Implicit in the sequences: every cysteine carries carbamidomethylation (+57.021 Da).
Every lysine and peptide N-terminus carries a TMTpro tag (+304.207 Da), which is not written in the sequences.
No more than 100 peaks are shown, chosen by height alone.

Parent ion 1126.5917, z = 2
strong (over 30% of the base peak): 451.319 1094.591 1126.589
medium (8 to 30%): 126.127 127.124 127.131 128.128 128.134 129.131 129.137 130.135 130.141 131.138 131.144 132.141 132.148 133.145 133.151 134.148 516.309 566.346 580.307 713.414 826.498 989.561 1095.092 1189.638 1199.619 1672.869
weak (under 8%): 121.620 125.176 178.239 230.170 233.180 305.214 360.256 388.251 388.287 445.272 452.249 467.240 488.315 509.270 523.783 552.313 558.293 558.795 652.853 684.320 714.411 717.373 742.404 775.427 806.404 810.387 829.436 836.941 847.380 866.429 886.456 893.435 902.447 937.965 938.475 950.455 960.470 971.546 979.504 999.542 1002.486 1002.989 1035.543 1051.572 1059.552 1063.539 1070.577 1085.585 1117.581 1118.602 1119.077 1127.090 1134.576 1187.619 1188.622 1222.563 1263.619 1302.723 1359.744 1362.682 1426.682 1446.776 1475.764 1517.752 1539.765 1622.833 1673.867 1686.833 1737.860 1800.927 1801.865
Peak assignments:
y1: 451.319
y2: 566.346
y3: 713.414
y4: 826.498
y5: 989.561
y6: 1118.602
y7: 1189.638
y8: 1302.723
y9: 1359.744
y10: 1446.776
y12: 1672.869
y12++: 836.941
y14: 1800.927
b1: 452.249
b2: 509.270
b3: 580.307
b5: 806.404
b6: 893.435
b7: 950.455
b8: 1063.539
b9: 1134.576
b10: 1263.619
b11: 1426.682
b12: 1539.765
b13: 1686.833
b14: 1801.865
y5-H2O: 971.546
b2-CH4SO: 445.272
b3-CH4SO: 516.309
b5-CH4SO: 742.404
b6-CH4SO: 829.436
b7-CH4SO: 886.456
b8-CH4SO: 999.542
b9-CH4SO: 1070.577
b10-CH4SO: 1199.619
b11-CH4SO: 1362.682
b12-CH4SO: 1475.764
b13-CH4SO: 1622.833
b14-CH4SO: 1737.860
a3: 552.313
a8: 1035.543
precursor-CH4SO++: 1094.591
precursor-H2O++: 1117.581
precursor++: 1126.589
intact tag: 305.214
reporter ion: 126.127
reporter ion: 127.124
reporter ion: 127.131
reporter ion: 128.128
reporter ion: 128.134
reporter ion: 129.131
reporter ion: 129.137
reporter ion: 130.135
reporter ion: 130.141
reporter ion: 131.138
reporter ion: 131.144
reporter ion: 132.141
reporter ion: 132.148
reporter ion: 133.145
reporter ion: 133.151
reporter ion: 134.148
precursor-CH4SO++ 13C: 1095.092
precursor++ 13C: 1127.090
y12 13C: 1673.867
Plausible peptides:
1. M[Oxidation]GAPESGLAEYLFDK (prob. 99%)
Modified residues: oxidation on M1
Formula: C89[13C]14H160N18[15N]4O31S
Monoisotopic mass: 2251.1692 Da
Cleavages seen: 13 of 14
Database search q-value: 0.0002
Protein: Ferritin heavy chain (FTH1, P02794)
Position in protein: 159-173
Organism: Homo sapiens
Neutral mass: 2251.169 Da

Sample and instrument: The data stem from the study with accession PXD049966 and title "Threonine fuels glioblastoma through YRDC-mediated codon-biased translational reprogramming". The biological material was derived from Homo sapiens. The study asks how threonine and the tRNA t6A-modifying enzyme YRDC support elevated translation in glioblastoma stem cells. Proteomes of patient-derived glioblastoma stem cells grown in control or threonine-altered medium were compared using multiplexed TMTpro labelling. Experimental condition: strain: GSC456; material: glioblastoma stem cells; health: glioblastoma; fraction: 04. For digestion, trypsin was used. Spectra were recorded on Orbitrap Fusion Lumos using HCD fragmentation.